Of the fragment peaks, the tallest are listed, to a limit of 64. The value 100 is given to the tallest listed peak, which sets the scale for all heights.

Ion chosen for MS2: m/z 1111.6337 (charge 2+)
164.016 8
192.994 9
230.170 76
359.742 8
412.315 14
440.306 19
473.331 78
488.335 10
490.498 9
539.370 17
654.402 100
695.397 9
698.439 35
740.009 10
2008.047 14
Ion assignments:
- 473.331: y2
- 698.439: y5
- 440.306: b2
- 539.370: b3
- 654.402: b4
- 412.315: a2
- 230.170: whole tag
Shortlist:
1. (+229.16)-PLVDPAC(+57.02)ITSIQPGAPK(+229.16)	0.90
Molecular formula: C94[13C]8H170N22[15N]2O28S
Theoretical neutral mass: 2221.2546 Da
Share of listed intensity explained: 81%
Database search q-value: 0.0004
Protein match: Serine/threonine-protein kinase PAK 4 (PAK4, O96013)

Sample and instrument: The sample was taken from Homo sapiens. The sample: material: lysate mix of HEK293, K-562, HepG2 cells and placenta; method: kinobeads pull-down, TMT labelled. The proteins had been digested by trypsin.